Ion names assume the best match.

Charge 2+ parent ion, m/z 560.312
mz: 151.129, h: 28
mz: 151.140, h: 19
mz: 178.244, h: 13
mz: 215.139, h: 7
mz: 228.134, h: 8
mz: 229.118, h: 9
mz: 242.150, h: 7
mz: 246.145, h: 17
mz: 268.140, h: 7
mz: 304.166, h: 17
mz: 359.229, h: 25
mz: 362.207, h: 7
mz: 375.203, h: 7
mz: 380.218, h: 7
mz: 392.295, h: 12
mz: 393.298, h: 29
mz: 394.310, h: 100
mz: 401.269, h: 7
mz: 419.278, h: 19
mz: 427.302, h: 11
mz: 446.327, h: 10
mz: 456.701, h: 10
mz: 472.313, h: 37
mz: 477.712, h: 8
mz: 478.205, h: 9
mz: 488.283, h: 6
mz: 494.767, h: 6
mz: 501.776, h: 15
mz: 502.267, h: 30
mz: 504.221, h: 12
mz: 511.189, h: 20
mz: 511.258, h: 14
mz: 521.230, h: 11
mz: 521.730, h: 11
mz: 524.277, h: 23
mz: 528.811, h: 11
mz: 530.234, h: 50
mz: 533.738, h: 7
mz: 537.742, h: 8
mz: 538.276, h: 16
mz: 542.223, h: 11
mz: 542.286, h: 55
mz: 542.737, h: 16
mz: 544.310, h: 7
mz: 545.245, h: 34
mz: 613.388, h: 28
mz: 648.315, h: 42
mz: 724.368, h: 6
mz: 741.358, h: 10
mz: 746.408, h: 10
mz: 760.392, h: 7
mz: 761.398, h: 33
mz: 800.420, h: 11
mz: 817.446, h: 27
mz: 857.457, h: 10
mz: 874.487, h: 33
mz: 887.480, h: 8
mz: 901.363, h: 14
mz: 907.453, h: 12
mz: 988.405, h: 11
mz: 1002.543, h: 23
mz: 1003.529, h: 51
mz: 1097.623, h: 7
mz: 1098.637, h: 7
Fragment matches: 228.134 = y2-H2O | 229.118 = y2-NH3 | 246.145 = y2 | 359.229 = y3 | 472.313 = y4 | 648.315 = b5 | 761.398 = b6 | 857.457 = b7-NH3 | 874.487 = b7 | 1002.543 = b8
Match: ALYNWLIQV (confidence 99%)
PTMs: none; Elemental formula: C55H82N12O13; Monoisotopic mass: 1118.6124 Da; Cleavages seen: 4 of 8; Protein match: Nuclear pore complex protein Nup155 (NUP155, O75694); Residues: 1038-1046; Protein's organism: Homo sapiens; Measured neutral mass: 1118.609 Da
Looks chimeric with: YLLENLAWV (2+), giving 304.166 = y2 | 375.203 = y3 | 746.408 = b6 | 817.446 = b7 | 1003.529 = b8

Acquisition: The sample comes from Homo sapiens. Sample conditions: material: CD34-enriched hematopoietic progenitor cells from mobilized blood; clinical group: benign (no hematological malignancy); extract: HLA class I peptides (W6/32 immunoaffinity); method: nano-LC-MS/MS, Orbitrap Fusion Lumos, CID, positive. The peptides under study were measured in the absence of a protease digestion step. Fragmentation = CID.